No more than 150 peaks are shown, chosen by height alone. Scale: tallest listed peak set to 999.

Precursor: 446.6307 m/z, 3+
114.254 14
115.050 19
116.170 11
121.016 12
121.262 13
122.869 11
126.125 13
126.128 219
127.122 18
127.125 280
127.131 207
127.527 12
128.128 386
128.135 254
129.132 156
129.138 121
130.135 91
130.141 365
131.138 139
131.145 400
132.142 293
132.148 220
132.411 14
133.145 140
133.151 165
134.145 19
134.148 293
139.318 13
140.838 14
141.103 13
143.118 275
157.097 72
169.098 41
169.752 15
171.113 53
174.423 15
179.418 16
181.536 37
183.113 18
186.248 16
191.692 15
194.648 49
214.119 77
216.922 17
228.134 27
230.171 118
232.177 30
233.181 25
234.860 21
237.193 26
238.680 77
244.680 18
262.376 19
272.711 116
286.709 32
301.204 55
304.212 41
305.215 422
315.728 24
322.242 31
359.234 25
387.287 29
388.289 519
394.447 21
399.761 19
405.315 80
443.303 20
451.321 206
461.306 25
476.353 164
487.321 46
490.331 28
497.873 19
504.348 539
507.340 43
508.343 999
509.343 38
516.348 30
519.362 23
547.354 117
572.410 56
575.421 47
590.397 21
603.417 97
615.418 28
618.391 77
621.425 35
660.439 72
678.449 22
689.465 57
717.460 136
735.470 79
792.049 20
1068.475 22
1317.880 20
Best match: K(tmtpro)AVGGLGK(tmtpro) (fairly high)
PTMs: a TMTpro tag on K1 and a TMTpro tag on K8
Molecular formula: C48[13C]14H110N12[15N]4O15
Mass error: +1.1 ppm
Explained intensity: 78%
Peak assignments: 115.050: GG internal; 126.125: reporter; 126.128: reporter; 127.122: reporter; 127.125: reporter; 127.131: reporter; 128.128: reporter; 128.135: reporter; 129.132: reporter; 129.138: reporter; 130.135: reporter; 130.141: reporter; 131.138: reporter; 131.145: reporter; 132.142: reporter; 132.148: reporter; 133.145: reporter; 133.151: reporter; 134.145: reporter; 134.148: reporter; 143.118: AV-28 internal; 157.097: VG internal; 171.113: AV internal; 214.119: VGG internal; 228.134: AVG internal; 305.215: intact tag; 359.234: b5^2+; 405.315: a1; 451.321: y1; 476.353: a2; 487.321: b2-17; 490.331: y2-18; 504.348: b2; 508.343: y2; 509.343: y2 iso1; 575.421: a3; 603.417: b3; 621.425: y3; 660.439: b4; 678.449: y4; 689.465: a5; 717.460: b5; 735.470: y5

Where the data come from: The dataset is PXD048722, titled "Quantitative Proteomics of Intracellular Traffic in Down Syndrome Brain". Organism(s): Mus musculus. Sample details: strain: Ts65Dn x B6C3F1 offspring; material: cerebral cortex synaptic fraction; extract: Triton-insoluble synaptic fraction. Proteins were cut into peptides with trypsin. Run on Orbitrap Fusion.